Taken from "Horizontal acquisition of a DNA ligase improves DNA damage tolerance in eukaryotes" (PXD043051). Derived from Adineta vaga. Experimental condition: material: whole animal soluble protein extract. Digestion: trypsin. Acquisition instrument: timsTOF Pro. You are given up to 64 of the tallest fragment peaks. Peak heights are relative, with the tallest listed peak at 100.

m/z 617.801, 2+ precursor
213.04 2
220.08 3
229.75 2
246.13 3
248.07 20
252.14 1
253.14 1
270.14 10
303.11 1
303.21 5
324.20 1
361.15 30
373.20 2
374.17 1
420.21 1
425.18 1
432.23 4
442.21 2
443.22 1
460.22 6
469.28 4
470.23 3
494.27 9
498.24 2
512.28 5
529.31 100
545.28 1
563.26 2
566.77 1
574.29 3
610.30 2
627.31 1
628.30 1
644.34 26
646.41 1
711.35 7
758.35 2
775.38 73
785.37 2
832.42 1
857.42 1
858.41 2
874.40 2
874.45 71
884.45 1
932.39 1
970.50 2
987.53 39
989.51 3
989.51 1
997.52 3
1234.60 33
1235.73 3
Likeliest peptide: SC[+57.0215]LVMDPEKR (99%)
PTMs: carbamidomethylation on C2 | Formula: C50H87N15O17S2 | Theoretical neutral mass: 1233.5846 Da | Intensity explained: 86% | Bond coverage: 7 of 9 | Neutral mass: 1233.587 Da
Interpreted peaks:
303.21,y2 +KR
529.31,y4 +PE
644.34,y5 +D
775.38,y6 +M
874.45,y7 +V
987.53,y8 +L
494.27,y8++
574.29,y9++ +C[+57.0215]
248.07,b2 +SC[+57.0215]
361.15,b3 +L
460.22,b4 +V
932.39,b8
512.28,y4-NH3
627.31,y5-NH3
758.35,y6-NH3
857.42,y7-NH3
970.50,y8-NH3
442.21,b4-H2O
220.08,a2
432.23,a4
1234.60,parent